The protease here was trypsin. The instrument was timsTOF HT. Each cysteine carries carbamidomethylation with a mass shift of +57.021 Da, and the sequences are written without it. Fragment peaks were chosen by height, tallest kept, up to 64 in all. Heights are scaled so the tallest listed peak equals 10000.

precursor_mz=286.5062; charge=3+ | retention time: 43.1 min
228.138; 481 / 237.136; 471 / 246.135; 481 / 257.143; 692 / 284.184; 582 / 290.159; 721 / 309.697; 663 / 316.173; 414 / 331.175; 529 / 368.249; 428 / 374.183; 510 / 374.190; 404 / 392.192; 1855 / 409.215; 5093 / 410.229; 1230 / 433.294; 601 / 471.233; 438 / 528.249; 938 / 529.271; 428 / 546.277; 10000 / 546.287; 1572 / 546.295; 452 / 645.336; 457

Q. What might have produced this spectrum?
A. LVVHFSR (prob. 90%)

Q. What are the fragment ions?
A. 237.136 -> internal VH, 392.192 -> y3-NH3+, 409.215 -> y3+, 471.233 -> internal VHFS, 546.277 -> y4+, 645.336 -> y5+